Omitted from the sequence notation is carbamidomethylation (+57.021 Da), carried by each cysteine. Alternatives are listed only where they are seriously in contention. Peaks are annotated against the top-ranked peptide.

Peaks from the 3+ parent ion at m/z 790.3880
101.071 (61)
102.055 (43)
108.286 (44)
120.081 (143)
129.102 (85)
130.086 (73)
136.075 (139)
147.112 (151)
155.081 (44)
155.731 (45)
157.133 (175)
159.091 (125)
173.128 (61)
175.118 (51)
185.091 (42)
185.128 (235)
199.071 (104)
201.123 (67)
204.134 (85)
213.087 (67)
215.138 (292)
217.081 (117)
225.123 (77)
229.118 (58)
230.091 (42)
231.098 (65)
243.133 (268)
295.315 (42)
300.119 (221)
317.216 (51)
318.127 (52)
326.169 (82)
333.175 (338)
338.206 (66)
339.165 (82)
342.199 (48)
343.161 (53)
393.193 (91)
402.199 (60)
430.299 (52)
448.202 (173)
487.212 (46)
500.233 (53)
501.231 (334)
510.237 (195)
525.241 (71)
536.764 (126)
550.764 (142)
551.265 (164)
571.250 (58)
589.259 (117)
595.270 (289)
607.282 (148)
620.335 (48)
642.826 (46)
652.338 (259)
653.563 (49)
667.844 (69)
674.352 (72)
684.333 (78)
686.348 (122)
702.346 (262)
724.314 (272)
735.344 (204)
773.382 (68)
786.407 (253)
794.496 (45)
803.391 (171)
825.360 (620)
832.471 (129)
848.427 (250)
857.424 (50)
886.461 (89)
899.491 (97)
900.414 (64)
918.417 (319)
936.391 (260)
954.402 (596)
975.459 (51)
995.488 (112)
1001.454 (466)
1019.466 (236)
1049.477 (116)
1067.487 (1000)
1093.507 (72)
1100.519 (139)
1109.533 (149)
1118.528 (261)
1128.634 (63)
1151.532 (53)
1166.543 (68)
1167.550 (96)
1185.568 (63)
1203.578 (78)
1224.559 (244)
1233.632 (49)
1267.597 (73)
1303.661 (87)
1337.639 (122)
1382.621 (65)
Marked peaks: y1 = 147.112; y3 = 333.175; y4 = 448.202; y5 = 595.270; y6 = 724.314; y7 = 825.360; y8 = 954.402; y9 = 1067.487; y10 = 1166.543; y11 = 1267.597; y12 = 1382.621; b2 = 185.128; b7 = 686.348; b8 = 773.382; b9 = 886.461; b12 = 1203.578; y1-H2O = 129.102; y1-NH3 = 130.086; y8-H2O = 936.391; y9-H2O = 1049.477; y9-H2O(2+) = 525.241; b12-H2O = 1185.568; a2 = 157.133; internal TDT-H2O = 300.119; internal TDT = 318.127; internal PPGS = 339.165; internal VLE = 342.199; internal PPGSYS = 589.259; imm. E = 102.055; imm. F = 120.081; imm. Y = 136.075; y10+i = 1167.550
ID: IAPPGSYSITDTVLETEFDGEK
ID confidence: 0.99
Modified residues: none; Error: +4.2 ppm; Intensity explained: 43%; Cleavages seen: 15 of 21; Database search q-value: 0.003; Protein: H(+)-transporting two-sector ATPase (LOC116298244, A0A6P8IB06); Observed mass: 2368.142 Da; Cleavage: one end was not made by the enzyme; Residues whose order the peaks leave open: I1-A2, P3-Y7, G20-E21

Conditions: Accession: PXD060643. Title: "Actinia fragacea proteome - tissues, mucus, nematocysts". The sample derives from Actinia fragacea. Recorded for this sample: material: nematocysts; extract: SDT buffer protein extract, trypsin digest. The peptides result from digestion with trypsin. Spectra were acquired on Q Exactive HF.